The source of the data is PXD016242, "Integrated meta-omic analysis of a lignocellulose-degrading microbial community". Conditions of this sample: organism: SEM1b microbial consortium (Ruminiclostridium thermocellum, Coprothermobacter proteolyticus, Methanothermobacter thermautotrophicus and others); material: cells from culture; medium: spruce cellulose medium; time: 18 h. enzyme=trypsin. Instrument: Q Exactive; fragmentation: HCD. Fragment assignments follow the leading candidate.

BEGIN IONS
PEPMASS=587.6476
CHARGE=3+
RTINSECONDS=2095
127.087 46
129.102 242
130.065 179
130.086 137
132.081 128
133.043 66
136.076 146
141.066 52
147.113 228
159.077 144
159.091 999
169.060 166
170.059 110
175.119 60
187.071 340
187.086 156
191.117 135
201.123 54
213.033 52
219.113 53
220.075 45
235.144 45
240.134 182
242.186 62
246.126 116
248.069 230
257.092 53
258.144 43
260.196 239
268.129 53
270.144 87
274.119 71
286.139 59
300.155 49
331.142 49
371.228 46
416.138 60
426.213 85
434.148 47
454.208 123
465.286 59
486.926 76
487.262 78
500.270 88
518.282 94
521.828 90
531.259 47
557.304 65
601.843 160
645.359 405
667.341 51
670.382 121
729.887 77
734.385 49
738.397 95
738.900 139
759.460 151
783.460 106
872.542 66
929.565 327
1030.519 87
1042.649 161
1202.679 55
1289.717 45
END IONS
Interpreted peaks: 147.113 is y_1 +K; 260.196 is y_2 +I; 759.460 is y_6; 872.542 is y_7 +L; 929.565 is y_8 +G; 465.286 is y_8²⁺; 1042.649 is y_9 +L; 521.828 is y_9²⁺; 1289.717 is y_11 +C[Carbamidomethyl]S; 645.359 is y_11²⁺; 738.397 is y_12²⁺ +W; 187.071 is b_2 +EG; 286.139 is b_3 +V; 129.102 is y_1-H2O; 130.086 is y_1-NH3; 242.186 is y_2-H2O; 371.228 is y_3-H2O; 729.887 is y_12-NH3²⁺; 169.060 is b_2-H2O; 268.129 is b_3-H2O; 454.208 is b_4-H2O; 159.077 is a_2; 258.144 is a_3; 201.123 is int. SL; 220.075 is int. C[Carbamidomethyl]S-CO; 248.069 is int. C[Carbamidomethyl]S; 416.138 is int. WC[Carbamidomethyl]S-H2O; 434.148 is int. WC[Carbamidomethyl]S; 500.270 is int. LEKE; 133.043 is imm(C(cam)); 159.091 is imm(W); 738.900 is y_12²⁺ isotope
Call: EGVWC[Carbamidomethyl]SLGLLEKEIK
Match confidence: 85%
Alternative assignments: EGVWC[Carbamidomethyl]SLGLLKEEIK 5%
Chemical formula: C79H129N19O24S; Monoisotopic mass: 1759.9179 Da; Share of listed intensity explained: 64%; Protein's organism: Tepidimicrobium xylanilyticum; Neutral mass: 1759.921 Da; Residues whose order the peaks leave open: E1-G2, C5-S6, L10-E13